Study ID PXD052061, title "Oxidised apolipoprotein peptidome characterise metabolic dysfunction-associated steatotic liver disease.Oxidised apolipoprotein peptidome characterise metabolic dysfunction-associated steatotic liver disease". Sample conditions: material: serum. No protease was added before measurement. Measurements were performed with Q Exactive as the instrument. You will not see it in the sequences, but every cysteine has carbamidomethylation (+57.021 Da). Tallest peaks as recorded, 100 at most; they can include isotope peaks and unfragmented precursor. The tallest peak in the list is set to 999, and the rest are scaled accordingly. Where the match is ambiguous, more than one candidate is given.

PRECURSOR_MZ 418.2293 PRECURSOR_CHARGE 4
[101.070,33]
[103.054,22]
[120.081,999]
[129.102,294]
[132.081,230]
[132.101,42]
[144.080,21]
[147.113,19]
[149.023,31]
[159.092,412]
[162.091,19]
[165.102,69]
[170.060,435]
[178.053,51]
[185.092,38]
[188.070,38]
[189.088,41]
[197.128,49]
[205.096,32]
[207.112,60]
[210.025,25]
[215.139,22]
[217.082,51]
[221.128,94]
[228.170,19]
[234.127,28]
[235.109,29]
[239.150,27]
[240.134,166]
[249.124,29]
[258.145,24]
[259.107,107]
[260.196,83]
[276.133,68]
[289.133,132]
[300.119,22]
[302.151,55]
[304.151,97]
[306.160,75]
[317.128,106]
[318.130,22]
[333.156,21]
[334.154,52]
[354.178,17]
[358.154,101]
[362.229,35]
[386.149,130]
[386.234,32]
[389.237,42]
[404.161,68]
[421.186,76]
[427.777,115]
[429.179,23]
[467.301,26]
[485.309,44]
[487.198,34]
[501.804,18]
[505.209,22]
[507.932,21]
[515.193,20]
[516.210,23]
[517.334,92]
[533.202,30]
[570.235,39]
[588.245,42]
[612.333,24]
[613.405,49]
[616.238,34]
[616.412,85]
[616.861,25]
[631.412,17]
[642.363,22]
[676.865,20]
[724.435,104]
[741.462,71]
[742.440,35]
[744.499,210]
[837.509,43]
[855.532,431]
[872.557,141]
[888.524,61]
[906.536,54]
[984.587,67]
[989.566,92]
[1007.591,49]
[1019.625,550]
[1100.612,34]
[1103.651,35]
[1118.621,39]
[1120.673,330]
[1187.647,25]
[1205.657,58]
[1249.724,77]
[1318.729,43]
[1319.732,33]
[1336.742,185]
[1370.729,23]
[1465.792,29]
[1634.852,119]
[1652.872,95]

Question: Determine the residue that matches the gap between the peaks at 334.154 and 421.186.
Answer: Spacing 87.032 -> serine (S), residue mass 87.032.

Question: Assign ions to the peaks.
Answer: 132.101: y1 +L | 260.196: y2 +K | 389.237: y3 +E | 517.334: y4 +K | 744.499: y6 +KV | 872.557: y7 +Q | 1019.625: y8 +F | 1120.673: y9 +T | 1249.724: y10 +E | 1336.742: y11 +S | 334.154: b2 +WF | 421.186: b3 +S | 855.532: y7-NH3 | 427.777: y7-H2O 2+ | 501.804: y8-NH3 2+ | 1103.651: y9-NH3 | 1318.729: y11-H2O | 1465.792: y12-H2O | 306.160: a2 | 189.088: int SE-CO | 207.112: int FS-CO | 217.082: int SE | 221.128: int TF-CO | 228.170: int KV | 235.109: int FS | 240.134: int KE-H2O | 249.124: int TF | 258.145: int KE | 276.133: int FQ | 300.119: int SET-H2O | 318.130: int SET | 485.309: int KVKE | 101.070: immonium Q | 120.081: immonium F | 159.092: immonium W | 1319.732: y11-H2O iso1

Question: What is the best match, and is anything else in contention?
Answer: WFSETFQKVKEKL (99%)

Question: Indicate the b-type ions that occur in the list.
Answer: b2 and b3.

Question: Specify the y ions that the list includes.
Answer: y1, y2, y3, y4, y6, y7, y8, y9, y10 and y11.